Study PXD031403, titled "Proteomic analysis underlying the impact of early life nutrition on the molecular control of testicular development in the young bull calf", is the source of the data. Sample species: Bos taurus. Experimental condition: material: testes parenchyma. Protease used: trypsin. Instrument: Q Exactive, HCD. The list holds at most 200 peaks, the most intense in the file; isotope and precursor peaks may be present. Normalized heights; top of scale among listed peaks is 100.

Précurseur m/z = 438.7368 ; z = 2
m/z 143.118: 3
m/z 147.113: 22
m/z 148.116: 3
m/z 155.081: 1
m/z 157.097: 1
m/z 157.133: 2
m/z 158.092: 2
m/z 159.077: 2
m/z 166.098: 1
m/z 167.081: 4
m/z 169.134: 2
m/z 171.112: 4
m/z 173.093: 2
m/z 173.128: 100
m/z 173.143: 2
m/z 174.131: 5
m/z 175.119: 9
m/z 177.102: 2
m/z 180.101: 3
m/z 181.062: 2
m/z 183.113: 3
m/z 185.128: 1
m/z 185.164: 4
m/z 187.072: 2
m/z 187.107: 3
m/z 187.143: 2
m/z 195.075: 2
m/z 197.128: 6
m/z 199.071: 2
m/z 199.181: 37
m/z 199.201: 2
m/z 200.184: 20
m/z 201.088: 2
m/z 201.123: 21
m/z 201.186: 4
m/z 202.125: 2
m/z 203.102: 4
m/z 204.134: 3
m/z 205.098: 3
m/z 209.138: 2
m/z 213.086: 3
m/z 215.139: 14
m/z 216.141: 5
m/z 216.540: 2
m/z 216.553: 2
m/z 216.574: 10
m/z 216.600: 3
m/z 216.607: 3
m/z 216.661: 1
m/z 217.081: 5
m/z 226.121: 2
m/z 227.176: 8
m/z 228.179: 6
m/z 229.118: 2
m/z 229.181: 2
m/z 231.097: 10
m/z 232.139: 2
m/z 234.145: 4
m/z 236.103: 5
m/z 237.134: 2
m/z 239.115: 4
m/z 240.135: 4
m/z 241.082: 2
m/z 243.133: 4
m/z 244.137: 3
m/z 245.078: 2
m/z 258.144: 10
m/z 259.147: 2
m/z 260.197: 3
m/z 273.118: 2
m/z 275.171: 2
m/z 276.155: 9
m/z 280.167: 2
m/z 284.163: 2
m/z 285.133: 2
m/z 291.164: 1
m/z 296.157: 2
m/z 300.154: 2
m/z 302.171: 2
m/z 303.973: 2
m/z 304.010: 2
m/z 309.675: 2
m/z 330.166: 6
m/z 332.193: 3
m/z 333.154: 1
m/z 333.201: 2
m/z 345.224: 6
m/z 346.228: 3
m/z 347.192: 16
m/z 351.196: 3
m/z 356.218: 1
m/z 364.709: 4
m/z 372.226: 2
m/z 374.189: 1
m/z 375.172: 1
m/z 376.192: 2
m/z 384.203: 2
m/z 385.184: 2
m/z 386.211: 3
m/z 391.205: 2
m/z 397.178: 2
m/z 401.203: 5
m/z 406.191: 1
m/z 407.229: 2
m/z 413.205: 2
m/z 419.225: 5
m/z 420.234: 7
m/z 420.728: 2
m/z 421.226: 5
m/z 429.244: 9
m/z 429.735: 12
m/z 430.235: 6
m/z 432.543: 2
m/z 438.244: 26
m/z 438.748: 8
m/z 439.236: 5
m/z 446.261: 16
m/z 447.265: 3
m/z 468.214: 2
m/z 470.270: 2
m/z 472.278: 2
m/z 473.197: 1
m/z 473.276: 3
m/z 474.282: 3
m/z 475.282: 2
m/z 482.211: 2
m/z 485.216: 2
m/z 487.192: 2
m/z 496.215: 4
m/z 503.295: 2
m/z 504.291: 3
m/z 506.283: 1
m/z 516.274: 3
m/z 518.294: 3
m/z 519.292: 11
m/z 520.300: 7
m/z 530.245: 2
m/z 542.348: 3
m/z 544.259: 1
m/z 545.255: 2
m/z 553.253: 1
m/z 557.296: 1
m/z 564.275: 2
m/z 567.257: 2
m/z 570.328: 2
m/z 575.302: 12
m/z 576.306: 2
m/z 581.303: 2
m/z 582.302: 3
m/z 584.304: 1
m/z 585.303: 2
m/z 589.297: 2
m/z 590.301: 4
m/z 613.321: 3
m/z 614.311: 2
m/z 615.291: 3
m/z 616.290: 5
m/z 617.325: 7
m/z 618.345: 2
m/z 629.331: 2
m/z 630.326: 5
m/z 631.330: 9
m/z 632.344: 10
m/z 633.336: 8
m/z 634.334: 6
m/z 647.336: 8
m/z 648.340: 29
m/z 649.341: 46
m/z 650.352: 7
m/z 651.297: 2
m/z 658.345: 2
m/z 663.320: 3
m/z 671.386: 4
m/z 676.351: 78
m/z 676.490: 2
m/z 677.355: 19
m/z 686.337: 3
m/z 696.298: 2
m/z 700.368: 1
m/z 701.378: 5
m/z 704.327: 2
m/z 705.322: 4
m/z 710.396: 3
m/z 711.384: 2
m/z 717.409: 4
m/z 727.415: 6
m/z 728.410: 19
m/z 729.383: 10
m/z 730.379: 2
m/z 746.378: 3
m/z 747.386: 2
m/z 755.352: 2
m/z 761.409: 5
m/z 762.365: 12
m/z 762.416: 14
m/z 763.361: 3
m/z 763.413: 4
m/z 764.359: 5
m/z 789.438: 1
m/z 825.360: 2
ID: SLTEVAEK
Chance of being right: 99%
Mass error: -1.1 ppm
Explained intensity: 33%
Measured neutral mass: 875.459 Da
Stretches of unproven order: none
Identified fragments:
y1	147.113
y1 M+1	148.116
a2	173.128
a2 M+1	174.131
b2-18	183.113
b2	201.123
b2 M+1	202.125
y2-18	258.144
y2-18 M+1	259.147
y2	276.155
b3-18	284.163
internal-EVA	300.154
b3	302.171
y3-17	330.166
y3	347.192
y7-18^2+	386.211
internal-TEVA	401.203
b4-18	413.205
p-18^2+	429.735
p-18^2+ M+1	430.235
y4	446.261
y4 M+1	447.265
y5-18	557.296
y5	575.302
y5 M+1	576.306
y6-18	658.345
y6	676.351
y6 M+1	677.355
y7	789.438
Likely co-fragmented peptide: IIEVSGQK/2 at m/z 437.26, with b2 227.176, y2 275.171, y3 332.193, b3 356.218, y4 419.225, y5 518.294, y6 647.336